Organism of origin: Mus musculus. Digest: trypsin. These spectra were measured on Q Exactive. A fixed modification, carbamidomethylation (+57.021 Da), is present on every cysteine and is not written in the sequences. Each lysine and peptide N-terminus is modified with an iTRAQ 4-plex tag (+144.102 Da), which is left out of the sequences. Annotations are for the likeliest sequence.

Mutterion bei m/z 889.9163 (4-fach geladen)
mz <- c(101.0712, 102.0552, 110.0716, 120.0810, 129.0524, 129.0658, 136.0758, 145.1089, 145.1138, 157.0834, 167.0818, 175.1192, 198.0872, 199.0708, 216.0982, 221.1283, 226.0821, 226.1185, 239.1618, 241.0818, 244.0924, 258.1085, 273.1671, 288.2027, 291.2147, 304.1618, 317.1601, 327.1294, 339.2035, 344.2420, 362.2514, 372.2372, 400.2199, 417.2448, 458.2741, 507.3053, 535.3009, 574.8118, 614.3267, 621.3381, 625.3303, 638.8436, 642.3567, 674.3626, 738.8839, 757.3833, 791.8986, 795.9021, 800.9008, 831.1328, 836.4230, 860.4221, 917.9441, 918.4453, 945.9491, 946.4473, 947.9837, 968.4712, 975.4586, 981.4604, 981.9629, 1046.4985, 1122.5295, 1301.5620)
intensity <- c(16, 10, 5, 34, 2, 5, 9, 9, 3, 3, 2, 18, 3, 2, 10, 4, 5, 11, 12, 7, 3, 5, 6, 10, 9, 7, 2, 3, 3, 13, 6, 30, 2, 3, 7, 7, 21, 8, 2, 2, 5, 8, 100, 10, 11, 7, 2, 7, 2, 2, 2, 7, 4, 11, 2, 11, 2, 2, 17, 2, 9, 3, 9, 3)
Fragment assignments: 175.1192 y1, 304.1618 y2, 417.2448 y3, 642.3567 y5, 757.3833 y6, 975.4586 y8, 1122.5295 y9, 273.1671 b2, 372.2372 b3, 535.3009 b4, 574.8118 b8++, 638.8436 b9++, 674.3626 b10++, 738.8839 b11++, 795.9021 b12++, 860.4221 b13++, 917.9441 b14++, 946.4473 b15++, 981.9629 b16++, 400.2199 y3-NH3, 625.3303 y5-NH3, 344.2420 a3, 507.3053 a4, 129.0658 GA internal, 198.0872 NT-H2O internal, 216.0982 NT internal, 226.1185 PQ internal, 244.0924 DQ internal, 258.1085 QE internal, 339.2035 PQL internal, 614.3267 PEKD internal, 101.0712 Q immonium, 102.0552 E immonium, 120.0810 F immonium, 136.0758 Y immonium, 145.1089 cleaved tag
Candidate: AGVYPEKDQAENEDGAQENTFSMDPQLER - confident
Theoretical neutral mass: 3555.6304 Da
Error: +1.6 ppm
Protein: Dynamin-2 (Dnm2, P39054)
Protein positions: 623-651
Residues the ladder does not order: A1-G2, P5-D8, Q17-T20, S22-M23, P25-Q26